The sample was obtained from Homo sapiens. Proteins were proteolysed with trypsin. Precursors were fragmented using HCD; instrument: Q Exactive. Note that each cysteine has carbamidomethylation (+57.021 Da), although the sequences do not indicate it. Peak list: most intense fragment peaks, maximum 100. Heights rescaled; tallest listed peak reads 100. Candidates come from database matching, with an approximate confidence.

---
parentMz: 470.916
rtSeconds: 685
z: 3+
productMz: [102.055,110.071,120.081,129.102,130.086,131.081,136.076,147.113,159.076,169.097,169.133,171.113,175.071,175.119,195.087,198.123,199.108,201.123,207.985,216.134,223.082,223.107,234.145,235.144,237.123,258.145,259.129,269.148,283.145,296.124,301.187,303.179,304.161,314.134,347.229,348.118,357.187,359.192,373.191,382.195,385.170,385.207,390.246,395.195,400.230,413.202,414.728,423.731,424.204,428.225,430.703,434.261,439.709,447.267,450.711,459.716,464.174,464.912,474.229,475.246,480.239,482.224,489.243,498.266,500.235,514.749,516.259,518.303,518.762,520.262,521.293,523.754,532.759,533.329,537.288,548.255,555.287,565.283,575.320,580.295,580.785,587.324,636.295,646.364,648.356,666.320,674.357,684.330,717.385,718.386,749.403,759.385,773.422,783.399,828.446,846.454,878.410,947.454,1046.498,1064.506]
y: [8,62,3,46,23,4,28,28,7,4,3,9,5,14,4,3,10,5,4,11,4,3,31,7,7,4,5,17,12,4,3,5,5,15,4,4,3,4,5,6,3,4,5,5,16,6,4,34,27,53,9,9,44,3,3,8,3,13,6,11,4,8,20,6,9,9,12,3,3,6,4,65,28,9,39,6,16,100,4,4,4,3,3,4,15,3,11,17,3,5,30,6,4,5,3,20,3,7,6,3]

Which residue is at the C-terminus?
K, lysine.

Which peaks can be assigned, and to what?
y1 +K 147.113
y2 +S 234.145
y3 +I 347.229
y4 +S 434.261
y5 +V 533.329
y6 +D 648.356
y7 +T 749.403
y8 +P 846.454
y8²⁺ 423.731
b3 +REA 357.187
b4 +A 428.225
b5 +H 565.283
b5²⁺ 283.145
b7²⁺ +PT 382.195
b8 +D 878.410
b8²⁺ 439.709
b9²⁺ +V 489.243
b10 +S 1064.506
b10²⁺ 532.759
y1-H2O 129.102
y1-NH3 130.086
y2-H2O 216.134
y8-H2O 828.446
y8-H2O²⁺ 414.728
b5-NH3 548.255
b7-H2O²⁺ 373.191
b8-H2O²⁺ 430.703
b9-H2O²⁺ 480.239
b10-H2O 1046.498
b10-H2O²⁺ 523.754
b11-H2O²⁺ 580.295
b11-NH3²⁺ 580.785
a4 400.230
a5 537.288
precursor-H2O³⁺ 464.912
PT-CO internal 171.113
PT internal 199.108
SI internal 201.123
PTD-H2O internal 296.124
PTD internal 314.134
PTDV internal 413.202
PTDVS internal 500.235
imm(E) 102.055
imm(H) 110.071

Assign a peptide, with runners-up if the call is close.
REAAHPTDVSISK
Probability: 99%
Further peaks fit a co-eluting peptide: SAVEGPPER, 2+, precursor 471.24. Ions: b2 159.076, y1 175.119, b3 258.145, y2 304.161, y4 498.266, y5 555.287, y6 684.330, y7 783.399